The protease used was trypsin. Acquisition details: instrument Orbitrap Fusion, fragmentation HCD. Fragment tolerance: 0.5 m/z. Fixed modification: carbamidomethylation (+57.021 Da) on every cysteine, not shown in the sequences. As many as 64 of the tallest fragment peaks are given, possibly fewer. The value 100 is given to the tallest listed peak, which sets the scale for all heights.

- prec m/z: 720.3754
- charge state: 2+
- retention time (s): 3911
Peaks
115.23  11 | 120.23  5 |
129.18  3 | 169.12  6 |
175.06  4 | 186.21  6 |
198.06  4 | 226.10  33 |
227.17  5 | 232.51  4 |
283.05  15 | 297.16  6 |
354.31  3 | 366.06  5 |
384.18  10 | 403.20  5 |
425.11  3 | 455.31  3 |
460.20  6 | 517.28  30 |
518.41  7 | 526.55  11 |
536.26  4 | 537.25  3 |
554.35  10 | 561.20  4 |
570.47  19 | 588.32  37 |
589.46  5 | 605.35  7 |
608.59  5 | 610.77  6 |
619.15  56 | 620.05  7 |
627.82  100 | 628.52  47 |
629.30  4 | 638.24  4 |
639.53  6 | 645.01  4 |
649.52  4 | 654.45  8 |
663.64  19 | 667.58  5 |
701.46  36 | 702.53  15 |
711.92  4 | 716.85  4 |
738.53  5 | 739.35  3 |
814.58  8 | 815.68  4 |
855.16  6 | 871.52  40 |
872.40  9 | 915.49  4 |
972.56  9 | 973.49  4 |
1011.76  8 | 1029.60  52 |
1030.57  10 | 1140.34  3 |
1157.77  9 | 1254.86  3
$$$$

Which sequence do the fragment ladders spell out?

The neutral mass of the precursor (m/z 720.3754, 2+) is 1438.736 Da.

The y series is read from the C-terminus and starts from water plus a proton (19.018):
y1 175.06: +156.04 = R
y3 403.20: +228.14 = possibly D + L/I, or E + V, or M + P, or N + N
y4 460.20: +57.00 = G
y5 517.28: +57.08 = G
y6 588.32: +71.04 = A
y7 701.46: +113.14 = L/I
y8 814.58: +113.12 = L/I
y9 871.52: +56.94 = G
y10 972.56: +101.04 = T
y11 1029.60: +57.04 = G
y12 1157.77: +128.17 = K/Q
Subtract the last y ion from the whole peptide (MH+): 281.97 = a gap (residues unknown)

b ladder, read from the N-terminal end, beginning with a proton (1.007):
b? 115.23: +114.22 = tentatively N, or G + G
b? 186.21: +70.98 = A
b? 283.05: +96.84 = P

From these steps alone: [gap 114.22]AP(K/Q)GTGLLAGG[gap 228.14]R. L stands for leucine or isoleucine, which have the same mass.

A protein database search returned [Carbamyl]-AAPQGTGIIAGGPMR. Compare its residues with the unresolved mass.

The gap of 114.22 is [Carbamyl]-A, calculated 114.043.
The gap of 228.14 is PM, calculated 228.093.
Its calculated mass is 1438.735 Da, and the precursor gives 1438.736.

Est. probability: 85%
Fragment assignments:
627.82,y13++
1029.60,y11
871.52,y9
588.32,y6
701.46,y7
517.28,y5
663.64,y14++
570.47,y12-H2O++ or y6-H2O
702.53,y7 13C
283.05,b3
115.23,b1
1030.57,y11 13C
872.40,y9 13C
1157.77,y12
972.56,y10
814.58,y8
518.41,y5 13C
169.12,b2-NH3
460.20,y4
186.21,b2
403.20,y3
589.46,y6 13C
973.49,y10 13C
175.06,y1
815.68,y8 13C